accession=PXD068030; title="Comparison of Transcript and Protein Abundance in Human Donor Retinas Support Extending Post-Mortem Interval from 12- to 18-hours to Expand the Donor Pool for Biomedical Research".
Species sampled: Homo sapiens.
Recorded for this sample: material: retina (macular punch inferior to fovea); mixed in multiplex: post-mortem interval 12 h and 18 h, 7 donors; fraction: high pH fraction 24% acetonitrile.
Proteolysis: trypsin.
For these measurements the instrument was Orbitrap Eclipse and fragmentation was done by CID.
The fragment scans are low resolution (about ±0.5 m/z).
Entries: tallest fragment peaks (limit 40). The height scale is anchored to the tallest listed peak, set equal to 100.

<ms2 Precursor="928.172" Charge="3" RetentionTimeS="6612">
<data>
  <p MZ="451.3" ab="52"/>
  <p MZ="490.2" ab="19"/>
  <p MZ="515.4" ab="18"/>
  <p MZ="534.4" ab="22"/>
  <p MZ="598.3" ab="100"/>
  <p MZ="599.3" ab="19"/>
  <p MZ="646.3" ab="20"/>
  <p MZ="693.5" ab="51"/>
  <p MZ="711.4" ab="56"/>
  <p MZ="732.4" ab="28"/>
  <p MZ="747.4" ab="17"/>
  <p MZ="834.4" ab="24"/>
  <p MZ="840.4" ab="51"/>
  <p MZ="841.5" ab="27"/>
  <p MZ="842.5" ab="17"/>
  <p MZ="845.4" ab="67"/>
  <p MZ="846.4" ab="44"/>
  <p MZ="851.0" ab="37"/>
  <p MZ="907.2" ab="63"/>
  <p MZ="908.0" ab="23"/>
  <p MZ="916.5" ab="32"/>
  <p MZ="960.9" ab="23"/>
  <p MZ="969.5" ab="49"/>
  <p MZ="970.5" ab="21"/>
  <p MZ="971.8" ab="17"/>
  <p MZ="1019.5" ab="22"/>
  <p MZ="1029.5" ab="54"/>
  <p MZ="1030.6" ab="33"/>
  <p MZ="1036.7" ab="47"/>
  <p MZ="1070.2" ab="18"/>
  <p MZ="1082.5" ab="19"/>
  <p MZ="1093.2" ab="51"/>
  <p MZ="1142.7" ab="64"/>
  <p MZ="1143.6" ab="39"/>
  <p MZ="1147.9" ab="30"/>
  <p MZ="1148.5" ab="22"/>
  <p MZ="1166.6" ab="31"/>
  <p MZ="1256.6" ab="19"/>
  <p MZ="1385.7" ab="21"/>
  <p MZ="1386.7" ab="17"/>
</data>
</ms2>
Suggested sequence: (tmtpro)-NEALIALLNEGEELEELM(ox)K(tmtpro) (confidence 99%)
Formula: C109[13C]14H206N24[15N]4O41S; Theoretical neutral mass: 2781.4967 Da; Cleavages seen: 13 of 18; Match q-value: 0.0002; Protein: Plastin-1 (PLS1, Q14651); Location: 247-265; Organism: Homo sapiens
Assignments: y1 = 451.3, b7++ = 515.4, y2 = 598.3, y2 13C = 599.3, b10++ = 693.5, y3 = 711.4, b4 = 732.4, y4 = 840.4, y4 13C = 841.5, b5 = 845.4, b5 13C = 846.4, b13++ = 851.0, b6 = 916.5, y5 = 969.5, y5 13C = 970.5, b7 = 1029.5, b7 13C = 1030.6, b16++ = 1036.7, y6 = 1082.5, b17++ = 1093.2, b8 = 1142.7, b8 13C = 1143.6, b18++ = 1166.6, b9 = 1256.6, b10 = 1385.7, b10 13C = 1386.7